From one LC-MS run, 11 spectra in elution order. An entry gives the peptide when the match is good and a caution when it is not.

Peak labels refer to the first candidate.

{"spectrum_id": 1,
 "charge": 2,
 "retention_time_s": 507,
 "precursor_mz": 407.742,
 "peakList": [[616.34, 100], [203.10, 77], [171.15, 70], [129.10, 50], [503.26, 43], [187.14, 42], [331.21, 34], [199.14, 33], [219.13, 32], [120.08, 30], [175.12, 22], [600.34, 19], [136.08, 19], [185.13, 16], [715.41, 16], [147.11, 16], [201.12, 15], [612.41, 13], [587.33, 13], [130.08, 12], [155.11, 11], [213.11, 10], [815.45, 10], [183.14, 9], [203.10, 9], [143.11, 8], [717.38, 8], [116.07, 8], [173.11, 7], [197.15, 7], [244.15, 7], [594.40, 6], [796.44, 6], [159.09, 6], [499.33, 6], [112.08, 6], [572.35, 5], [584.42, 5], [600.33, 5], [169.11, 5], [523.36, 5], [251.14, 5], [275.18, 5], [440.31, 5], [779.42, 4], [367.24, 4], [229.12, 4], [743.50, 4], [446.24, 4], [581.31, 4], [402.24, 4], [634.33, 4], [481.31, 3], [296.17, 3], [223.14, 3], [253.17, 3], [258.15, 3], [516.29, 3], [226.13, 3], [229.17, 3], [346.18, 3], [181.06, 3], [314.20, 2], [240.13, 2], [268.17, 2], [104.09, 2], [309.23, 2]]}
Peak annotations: 175.12 is y1; 331.21 is y3; 446.24 is y4; 503.26 is y5; 616.34 is y6; 715.41 is y7; 199.14 is b2; 171.15 is a2
Putative peptide: VVIGDGVR (0.99)
Theoretical neutral mass: 813.4709 Da | Explained intensity: 36%

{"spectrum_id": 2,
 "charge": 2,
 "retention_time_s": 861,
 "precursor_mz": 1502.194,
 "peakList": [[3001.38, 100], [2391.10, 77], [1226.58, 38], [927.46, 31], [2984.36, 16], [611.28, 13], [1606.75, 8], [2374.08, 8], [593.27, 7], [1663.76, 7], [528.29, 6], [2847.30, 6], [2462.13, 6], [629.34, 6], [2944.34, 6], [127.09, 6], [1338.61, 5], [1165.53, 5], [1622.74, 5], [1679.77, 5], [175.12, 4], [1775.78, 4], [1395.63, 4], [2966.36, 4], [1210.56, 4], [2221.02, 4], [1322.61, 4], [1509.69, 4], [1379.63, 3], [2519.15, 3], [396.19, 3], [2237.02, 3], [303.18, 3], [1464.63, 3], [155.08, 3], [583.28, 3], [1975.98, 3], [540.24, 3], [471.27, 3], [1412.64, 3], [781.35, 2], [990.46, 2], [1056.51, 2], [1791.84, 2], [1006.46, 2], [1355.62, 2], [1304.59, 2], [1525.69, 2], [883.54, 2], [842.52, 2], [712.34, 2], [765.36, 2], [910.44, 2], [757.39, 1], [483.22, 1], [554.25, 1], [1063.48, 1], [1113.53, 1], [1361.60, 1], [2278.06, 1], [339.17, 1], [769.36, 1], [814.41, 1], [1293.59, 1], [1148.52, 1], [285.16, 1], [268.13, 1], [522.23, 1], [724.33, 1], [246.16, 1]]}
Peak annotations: 175.12 is y1; 246.16 is y2; 303.18 is y3; 471.27 is y5; 528.29 is y6; 629.34 is y7; 757.39 is y8; 814.41 is y9; 927.46 is y10; 1056.51 is y11; 1113.53 is y12; 1226.58 is y13; 1355.62 is y14; 1412.64 is y15; 155.08 is b2; 268.13 is b3; 396.19 is b5; 910.44 is y10-17; 127.09 is a2; 285.16 is GAVG internal; 339.17 is PP[+15.9949]GA internal; 554.25 is P[+15.9949]GQTGP internal
Putative peptide: GPP[+15.9949]GAVGAP[+15.9949]GP[+15.9949]QGFQGPAGEP[+15.9949]GEP[+15.9949]GQTGPAGAR (0.45) or GPP[+15.9949]GAVGAP[+15.9949]GPQGFQGP[+15.9949]AGEP[+15.9949]GEP[+15.9949]GQTGPAGAR (0.25)

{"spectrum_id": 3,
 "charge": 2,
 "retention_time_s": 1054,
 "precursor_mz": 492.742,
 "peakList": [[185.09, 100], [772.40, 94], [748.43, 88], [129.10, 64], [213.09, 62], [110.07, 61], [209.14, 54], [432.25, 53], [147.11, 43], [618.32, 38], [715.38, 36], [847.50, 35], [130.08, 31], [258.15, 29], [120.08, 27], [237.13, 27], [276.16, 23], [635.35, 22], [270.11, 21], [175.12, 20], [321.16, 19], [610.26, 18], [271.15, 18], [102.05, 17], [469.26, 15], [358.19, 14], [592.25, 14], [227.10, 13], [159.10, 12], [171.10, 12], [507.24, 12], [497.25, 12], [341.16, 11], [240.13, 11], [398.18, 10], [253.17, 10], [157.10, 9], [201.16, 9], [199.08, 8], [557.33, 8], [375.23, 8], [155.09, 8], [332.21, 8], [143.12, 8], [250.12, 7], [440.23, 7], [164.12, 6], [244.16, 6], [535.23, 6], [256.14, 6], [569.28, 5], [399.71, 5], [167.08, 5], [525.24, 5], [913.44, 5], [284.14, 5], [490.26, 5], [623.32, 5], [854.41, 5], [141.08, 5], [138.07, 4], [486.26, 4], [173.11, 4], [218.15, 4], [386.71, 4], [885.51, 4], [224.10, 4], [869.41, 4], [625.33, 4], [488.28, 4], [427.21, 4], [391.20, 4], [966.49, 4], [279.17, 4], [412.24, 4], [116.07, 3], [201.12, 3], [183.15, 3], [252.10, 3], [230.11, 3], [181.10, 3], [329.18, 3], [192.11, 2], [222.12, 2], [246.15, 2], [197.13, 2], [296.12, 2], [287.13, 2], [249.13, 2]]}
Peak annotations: 147.11 is y1; 276.16 is y2; 375.23 is y3; 432.25 is y4; 618.32 is y5; 715.38 is y6; 358.19 is y6(2+); 772.40 is y7; 386.71 is y7(2+); 213.09 is b2; 270.11 is b3; 610.26 is b6; 258.15 is y2-18; 869.41 is y8-18; 252.10 is b3-18; 535.23 is b5-18; 592.25 is b6-18; 185.09 is a2; 256.14 is PW-28 internal; 284.14 is PW internal; 341.16 is GPW internal; 398.18 is GPWG internal; 440.23 is PWGV internal; 569.28 is PWGVE internal; 102.05 is imm E
Putative peptide: [+26.0157]-ADGPWGVEK (0.75)

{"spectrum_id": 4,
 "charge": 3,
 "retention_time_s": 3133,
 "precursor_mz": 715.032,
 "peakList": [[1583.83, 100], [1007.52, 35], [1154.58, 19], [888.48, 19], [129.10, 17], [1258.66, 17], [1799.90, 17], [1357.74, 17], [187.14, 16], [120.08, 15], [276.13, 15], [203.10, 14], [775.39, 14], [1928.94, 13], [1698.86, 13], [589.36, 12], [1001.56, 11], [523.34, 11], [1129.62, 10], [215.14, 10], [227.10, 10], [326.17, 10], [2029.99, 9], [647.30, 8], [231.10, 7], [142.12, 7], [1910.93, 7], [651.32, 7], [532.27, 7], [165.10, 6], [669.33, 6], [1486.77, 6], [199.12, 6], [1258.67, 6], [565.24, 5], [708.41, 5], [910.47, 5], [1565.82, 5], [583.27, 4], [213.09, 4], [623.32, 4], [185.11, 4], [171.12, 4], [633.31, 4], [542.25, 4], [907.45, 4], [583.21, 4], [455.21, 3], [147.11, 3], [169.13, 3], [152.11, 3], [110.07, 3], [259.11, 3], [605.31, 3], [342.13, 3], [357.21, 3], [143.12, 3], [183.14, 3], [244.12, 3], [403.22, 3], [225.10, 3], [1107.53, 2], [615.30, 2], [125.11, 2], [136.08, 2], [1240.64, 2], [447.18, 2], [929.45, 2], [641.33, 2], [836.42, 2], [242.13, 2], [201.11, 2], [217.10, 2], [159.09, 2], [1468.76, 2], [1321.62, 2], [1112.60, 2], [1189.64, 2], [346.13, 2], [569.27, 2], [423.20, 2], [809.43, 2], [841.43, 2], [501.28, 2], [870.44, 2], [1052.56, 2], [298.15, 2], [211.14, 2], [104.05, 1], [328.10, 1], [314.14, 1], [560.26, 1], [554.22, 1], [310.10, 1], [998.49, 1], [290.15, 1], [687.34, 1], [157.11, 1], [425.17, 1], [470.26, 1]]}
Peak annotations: 290.15 is y2; 532.27 is y4; 647.30 is y5; 775.39 is y6; 888.48 is y7; 1001.56 is y8; 1129.62 is y9; 1258.66 is y10; 1357.74 is y11; 1486.77 is y12; 1583.83 is y13; 1698.86 is y14; 1799.90 is y15; 1928.94 is y16; 2029.99 is y17; 215.14 is b2; 560.26 is b5; 1112.60 is y9-17; 1468.76 is y12-18; 1565.82 is y13-18; 841.43 is y14-17(2+); 1910.93 is y16-18; 326.17 is b3-18; 542.25 is b5-18; 203.10 is TE-28 internal; 213.09 is DP internal; 227.10 is PE internal; 231.10 is TE internal; 314.14 is TDP internal; 342.13 is DPE internal; 346.13 is ETD internal; 455.21 is PEVE internal; 470.26 is VEQI internal
Putative peptide: LTETDPEVEQIIKDEIDR (0.99)
Theoretical neutral mass: 2142.0692 Da | Explained intensity: 53%

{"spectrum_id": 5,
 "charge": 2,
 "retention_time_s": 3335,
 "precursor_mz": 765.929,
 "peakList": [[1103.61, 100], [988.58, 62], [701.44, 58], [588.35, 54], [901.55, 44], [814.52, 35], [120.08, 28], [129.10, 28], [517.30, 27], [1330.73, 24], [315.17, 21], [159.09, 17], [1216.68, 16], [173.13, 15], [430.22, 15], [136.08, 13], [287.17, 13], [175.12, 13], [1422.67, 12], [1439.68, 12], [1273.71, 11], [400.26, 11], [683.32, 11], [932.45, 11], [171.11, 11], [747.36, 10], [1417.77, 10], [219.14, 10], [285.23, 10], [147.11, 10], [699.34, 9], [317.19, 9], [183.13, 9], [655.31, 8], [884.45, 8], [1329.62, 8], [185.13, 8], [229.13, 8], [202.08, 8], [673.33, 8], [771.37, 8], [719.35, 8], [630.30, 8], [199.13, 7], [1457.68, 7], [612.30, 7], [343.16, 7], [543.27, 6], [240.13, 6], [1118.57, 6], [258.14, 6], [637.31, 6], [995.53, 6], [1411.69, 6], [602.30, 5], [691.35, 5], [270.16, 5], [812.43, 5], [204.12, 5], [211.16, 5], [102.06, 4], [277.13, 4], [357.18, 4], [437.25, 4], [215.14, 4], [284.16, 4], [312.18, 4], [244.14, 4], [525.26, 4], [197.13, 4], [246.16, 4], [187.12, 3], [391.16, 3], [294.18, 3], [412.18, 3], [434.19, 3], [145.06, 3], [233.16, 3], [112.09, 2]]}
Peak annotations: 175.12 is y1; 246.16 is y2; 317.19 is y3; 588.35 is y6; 814.52 is y8; 901.55 is y9; 988.58 is y10; 1103.61 is y11; 1216.68 is y12; 1273.71 is y13; 1330.73 is y14; 1417.77 is y15; 315.17 is b4; 543.27 is b6; 229.13 is y2-17; 240.13 is b3-18; 525.26 is b6-18; 612.30 is b7-18; 699.34 is b8-18; 173.13 is a2; 287.17 is a4; 145.06 is SG internal; 343.16 is GGLD internal
Putative peptide: LSGGLDSSLIASIAAR (0.99)
Theoretical neutral mass: 1529.8413 Da | Explained intensity: 49%

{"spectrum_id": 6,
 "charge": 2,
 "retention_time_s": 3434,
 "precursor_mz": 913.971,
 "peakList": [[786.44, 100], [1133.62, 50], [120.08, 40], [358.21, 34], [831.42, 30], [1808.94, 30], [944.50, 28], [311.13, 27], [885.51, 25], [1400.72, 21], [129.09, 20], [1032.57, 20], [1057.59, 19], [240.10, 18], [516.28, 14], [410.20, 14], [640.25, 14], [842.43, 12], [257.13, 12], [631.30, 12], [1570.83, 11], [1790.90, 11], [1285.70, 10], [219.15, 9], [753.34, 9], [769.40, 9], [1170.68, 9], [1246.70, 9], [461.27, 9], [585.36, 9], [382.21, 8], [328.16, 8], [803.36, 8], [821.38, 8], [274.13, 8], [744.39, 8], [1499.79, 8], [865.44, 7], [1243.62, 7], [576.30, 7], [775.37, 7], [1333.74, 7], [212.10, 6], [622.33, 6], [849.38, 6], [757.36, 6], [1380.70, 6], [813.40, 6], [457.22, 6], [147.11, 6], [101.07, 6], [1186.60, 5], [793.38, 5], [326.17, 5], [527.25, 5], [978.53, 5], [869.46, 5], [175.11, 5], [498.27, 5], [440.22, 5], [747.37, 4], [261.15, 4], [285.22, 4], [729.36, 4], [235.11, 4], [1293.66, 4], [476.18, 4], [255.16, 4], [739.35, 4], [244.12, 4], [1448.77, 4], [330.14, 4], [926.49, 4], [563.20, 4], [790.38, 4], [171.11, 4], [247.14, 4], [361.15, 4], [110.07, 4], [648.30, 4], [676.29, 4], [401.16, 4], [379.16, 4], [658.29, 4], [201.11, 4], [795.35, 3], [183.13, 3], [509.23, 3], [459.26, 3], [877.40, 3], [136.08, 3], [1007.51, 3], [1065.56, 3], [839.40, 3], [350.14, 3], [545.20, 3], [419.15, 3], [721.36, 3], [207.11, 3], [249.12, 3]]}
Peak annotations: 147.11 is y1; 358.21 is y3; 459.26 is y4; 516.28 is y5; 631.30 is y6; 744.39 is y7; 831.42 is y8; 944.50 is y9; 1057.59 is y10; 1170.68 is y11; 1285.70 is y12; 1400.72 is y13; 1499.79 is y14; 1570.83 is y15; 257.13 is b2; 328.16 is b3; 498.27 is y5-18; 926.49 is y9-18; 240.10 is b2-17; 311.13 is b3-17; 410.20 is b4-17; 753.34 is b7-17; 865.44 is b8-18; 978.53 is b9-18; 1065.56 is b10-18; 1293.66 is b12-18; 101.07 is a1; 401.16 is AVDD internal
Putative peptide: QQAVDDLLLSLDGTPNK (0.90)
Theoretical neutral mass: 1825.9422 Da | Explained intensity: 35%

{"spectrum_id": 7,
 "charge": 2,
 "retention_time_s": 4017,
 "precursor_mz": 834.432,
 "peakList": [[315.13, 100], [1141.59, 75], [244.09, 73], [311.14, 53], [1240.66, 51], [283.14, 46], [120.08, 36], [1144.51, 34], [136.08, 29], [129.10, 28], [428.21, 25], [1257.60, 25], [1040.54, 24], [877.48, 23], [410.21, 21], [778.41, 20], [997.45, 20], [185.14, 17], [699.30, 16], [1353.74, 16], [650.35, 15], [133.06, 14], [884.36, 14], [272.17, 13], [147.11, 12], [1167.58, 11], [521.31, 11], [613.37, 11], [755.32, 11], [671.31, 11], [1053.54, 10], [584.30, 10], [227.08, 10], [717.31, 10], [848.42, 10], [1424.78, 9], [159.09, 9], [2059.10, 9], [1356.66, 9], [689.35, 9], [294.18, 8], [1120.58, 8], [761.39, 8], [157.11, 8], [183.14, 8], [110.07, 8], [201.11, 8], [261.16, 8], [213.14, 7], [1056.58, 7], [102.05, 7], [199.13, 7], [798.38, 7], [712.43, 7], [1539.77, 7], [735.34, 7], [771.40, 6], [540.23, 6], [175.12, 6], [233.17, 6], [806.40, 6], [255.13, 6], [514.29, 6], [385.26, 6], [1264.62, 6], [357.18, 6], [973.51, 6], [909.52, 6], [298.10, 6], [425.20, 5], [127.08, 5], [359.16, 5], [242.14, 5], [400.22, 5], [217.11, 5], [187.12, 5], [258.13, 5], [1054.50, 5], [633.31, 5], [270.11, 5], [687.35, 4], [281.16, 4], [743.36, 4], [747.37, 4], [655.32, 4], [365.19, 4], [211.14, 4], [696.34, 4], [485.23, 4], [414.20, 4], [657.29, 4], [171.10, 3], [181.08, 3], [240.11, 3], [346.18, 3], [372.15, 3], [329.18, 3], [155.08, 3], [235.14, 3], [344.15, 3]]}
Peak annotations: -
Putative peptide: unassigned

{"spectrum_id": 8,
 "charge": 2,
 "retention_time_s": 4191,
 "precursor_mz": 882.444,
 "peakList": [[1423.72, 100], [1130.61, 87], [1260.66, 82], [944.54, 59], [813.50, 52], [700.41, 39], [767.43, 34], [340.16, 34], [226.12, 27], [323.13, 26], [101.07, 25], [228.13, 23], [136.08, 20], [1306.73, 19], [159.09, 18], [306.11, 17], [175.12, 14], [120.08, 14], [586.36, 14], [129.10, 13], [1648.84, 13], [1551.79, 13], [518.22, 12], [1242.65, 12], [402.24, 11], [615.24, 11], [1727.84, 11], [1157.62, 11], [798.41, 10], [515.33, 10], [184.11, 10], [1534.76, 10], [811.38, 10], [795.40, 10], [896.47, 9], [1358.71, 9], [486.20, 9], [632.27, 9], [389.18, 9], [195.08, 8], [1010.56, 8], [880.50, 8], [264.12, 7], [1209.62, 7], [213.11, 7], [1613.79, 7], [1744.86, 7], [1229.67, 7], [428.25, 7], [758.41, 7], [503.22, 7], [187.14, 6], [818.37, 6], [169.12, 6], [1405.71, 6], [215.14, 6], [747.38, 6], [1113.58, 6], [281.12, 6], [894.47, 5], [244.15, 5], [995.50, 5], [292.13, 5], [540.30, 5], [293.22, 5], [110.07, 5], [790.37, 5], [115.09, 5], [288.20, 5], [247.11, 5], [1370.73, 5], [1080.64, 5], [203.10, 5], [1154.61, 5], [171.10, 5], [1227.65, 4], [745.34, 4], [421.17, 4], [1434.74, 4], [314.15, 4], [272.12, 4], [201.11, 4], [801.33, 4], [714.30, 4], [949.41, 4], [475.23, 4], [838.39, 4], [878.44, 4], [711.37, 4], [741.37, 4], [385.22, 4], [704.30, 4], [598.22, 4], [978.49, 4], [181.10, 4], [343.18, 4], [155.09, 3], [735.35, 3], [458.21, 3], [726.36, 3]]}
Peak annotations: 175.12 is y1; 288.20 is y2; 402.24 is y3; 515.33 is y4; 586.36 is y5; 700.41 is y6; 813.50 is y7; 944.54 is y8; 1130.61 is y9; 340.16 is b3; 503.22 is b4; 632.27 is b5; 385.22 is y3-17; 1113.58 is y9-17; 1242.65 is y10-17; 1405.71 is y11-17; 195.08 is b2-17; 323.13 is b3-17; 486.20 is b4-17; 615.24 is b5-17; 801.33 is b6-17; 184.11 is a2; 475.23 is a4; 389.18 is PQY internal; 421.17 is QYE internal; 518.22 is PQYE internal; 704.30 is PQYEW internal; 101.07 is imm Q; 136.08 is imm Y; 159.09 is imm W
Putative peptide: NPQYEWMLNALNLR selected as M+2 (0.99)
Theoretical neutral mass: 1760.8668 Da | Explained intensity: 43%

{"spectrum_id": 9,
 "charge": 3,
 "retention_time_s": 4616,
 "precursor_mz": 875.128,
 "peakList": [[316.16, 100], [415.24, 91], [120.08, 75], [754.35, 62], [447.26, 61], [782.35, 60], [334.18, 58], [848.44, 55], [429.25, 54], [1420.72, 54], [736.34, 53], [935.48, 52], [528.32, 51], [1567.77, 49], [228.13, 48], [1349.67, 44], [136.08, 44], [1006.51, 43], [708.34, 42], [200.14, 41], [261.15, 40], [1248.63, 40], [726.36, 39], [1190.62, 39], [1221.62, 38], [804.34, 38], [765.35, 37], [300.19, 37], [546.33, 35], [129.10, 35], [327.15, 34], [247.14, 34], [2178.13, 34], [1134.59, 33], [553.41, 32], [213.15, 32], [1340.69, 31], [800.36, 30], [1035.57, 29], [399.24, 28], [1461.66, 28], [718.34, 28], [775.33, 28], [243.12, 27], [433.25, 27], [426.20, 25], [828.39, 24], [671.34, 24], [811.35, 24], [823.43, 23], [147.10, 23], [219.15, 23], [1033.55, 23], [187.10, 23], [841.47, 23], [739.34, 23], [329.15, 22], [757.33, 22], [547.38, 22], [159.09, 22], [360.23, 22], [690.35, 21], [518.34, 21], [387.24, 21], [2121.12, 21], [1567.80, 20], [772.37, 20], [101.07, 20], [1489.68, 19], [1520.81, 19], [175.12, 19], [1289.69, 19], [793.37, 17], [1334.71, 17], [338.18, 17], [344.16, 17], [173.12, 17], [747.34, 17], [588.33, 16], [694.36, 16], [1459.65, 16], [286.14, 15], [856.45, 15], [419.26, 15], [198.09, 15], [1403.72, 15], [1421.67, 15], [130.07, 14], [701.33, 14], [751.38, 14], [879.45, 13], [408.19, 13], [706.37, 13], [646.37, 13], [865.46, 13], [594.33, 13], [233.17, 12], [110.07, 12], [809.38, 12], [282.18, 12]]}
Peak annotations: 175.12 is y1; 338.18 is y2; 588.33 is y4; 751.38 is y5; 848.44 is y6; 935.48 is y7; 1006.51 is y8; 1134.59 is y9; 1248.63 is y10; 1349.67 is y11; 1420.72 is y12; 1567.77 is y13; 2178.13 is y19; 344.16 is b3; 426.20 is b4-17; 823.43 is b8-18; 1035.57 is b10-18; 101.07 is a1; 316.16 is a3; 286.14 is ADV internal; 360.23 is LVF internal; 110.07 is imm H; 120.08 is imm F; 136.08 is imm Y
Putative peptide: QNTVIADVLVFATNQASPYHIYR selected as M+3 (0.99)
Theoretical neutral mass: 2619.3445 Da | Explained intensity: 29%

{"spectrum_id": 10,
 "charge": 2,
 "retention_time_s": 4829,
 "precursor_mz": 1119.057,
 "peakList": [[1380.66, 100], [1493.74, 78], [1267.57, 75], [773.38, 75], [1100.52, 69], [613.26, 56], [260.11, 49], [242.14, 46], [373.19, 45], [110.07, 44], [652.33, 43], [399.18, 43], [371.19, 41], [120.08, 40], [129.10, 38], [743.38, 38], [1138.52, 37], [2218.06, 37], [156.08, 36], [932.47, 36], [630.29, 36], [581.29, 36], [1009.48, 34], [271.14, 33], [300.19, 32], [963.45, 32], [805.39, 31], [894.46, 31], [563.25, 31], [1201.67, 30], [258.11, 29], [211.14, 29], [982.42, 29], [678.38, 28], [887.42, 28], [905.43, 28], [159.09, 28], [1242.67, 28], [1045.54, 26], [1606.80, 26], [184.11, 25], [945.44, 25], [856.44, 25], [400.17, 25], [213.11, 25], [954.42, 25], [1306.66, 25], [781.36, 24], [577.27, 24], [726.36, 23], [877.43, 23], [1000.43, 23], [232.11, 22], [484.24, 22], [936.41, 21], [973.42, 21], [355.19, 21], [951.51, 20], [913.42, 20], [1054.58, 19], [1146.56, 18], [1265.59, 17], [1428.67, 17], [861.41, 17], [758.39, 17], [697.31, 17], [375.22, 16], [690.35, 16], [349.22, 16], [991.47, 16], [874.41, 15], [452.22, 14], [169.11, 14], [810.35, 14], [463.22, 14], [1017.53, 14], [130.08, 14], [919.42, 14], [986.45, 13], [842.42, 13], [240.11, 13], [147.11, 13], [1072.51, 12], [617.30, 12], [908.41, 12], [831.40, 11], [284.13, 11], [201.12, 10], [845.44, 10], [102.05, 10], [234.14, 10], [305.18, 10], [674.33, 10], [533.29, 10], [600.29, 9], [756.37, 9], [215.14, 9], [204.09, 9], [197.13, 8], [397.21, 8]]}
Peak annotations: 147.11 is y1; 234.14 is y2; 305.18 is y3; 581.29 is y5; 652.33 is y6; 781.36 is y7; 894.46 is y8; 1009.48 is y9; 1138.52 is y10; 1267.57 is y11; 1380.66 is y12; 1493.74 is y13; 1606.80 is y14; 932.47 is y16(2+); 373.19 is b3; 630.29 is b5; 743.38 is b6; 129.10 is y1-18; 877.43 is y8-17; 991.47 is y9-18; 1045.54 is y18-18(2+); 613.26 is b5-17; 726.36 is b6-17; 232.11 is a2; 120.08 is imm F
Putative peptide: QMIQEIIIEEDLEAFEASK selected as M+1 (0.98)
Theoretical neutral mass: 2235.0981 Da | Explained intensity: 35%

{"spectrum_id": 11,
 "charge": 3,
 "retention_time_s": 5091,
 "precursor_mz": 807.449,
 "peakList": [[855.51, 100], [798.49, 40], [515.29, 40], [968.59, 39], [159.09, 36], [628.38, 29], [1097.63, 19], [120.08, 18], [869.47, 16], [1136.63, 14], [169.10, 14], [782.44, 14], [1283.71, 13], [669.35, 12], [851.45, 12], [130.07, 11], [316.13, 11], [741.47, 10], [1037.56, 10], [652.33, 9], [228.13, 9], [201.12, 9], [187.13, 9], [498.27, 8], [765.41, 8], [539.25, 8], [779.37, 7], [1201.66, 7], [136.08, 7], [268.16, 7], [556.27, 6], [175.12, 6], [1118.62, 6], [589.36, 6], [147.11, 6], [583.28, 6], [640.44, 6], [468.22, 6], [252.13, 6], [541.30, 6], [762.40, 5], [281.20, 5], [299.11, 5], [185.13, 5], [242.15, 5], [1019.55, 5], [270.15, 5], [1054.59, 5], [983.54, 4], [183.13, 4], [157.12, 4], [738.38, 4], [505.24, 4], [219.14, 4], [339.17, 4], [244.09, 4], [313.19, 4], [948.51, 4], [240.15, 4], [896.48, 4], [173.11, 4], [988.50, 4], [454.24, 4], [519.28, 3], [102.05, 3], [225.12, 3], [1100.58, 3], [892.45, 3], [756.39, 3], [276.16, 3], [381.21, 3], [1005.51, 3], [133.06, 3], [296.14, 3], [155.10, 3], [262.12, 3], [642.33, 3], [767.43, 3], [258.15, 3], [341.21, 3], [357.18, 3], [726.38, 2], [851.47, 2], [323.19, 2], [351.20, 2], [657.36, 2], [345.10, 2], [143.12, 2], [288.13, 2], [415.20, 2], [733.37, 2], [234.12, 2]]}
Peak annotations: 175.12 is y1; 515.29 is y5; 258.15 is y5(2+); 628.38 is y6; 741.47 is y7; 798.49 is y8; 855.51 is y9; 968.59 is y10; 1097.63 is y11; 1283.71 is y12; 242.15 is b2; 556.27 is b5; 669.35 is b6; 782.44 is b7; 869.47 is b8; 1037.56 is b10; 1136.63 is b11; 498.27 is y5-17; 767.43 is y15-17(2+); 339.17 is b3-17; 539.25 is b5-17; 652.33 is b6-17; 765.41 is b7-17; 851.45 is b8-18; 948.51 is b9-18; 1019.55 is b10-18; 1118.62 is b11-18; 244.09 is NE internal; 288.13 is WE-28 internal; 316.13 is WE internal; 357.18 is INE internal; 415.20 is VWE internal; 454.24 is PAVW internal; 583.28 is PAVWE internal; 102.05 is imm E; 159.09 is imm W
Putative peptide: QINEALLSPAVWELGGIIPAATR selected as M+1 (0.99)
Theoretical neutral mass: 2418.3271 Da | Explained intensity: 65%

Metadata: Proteins were cut into peptides with trypsin.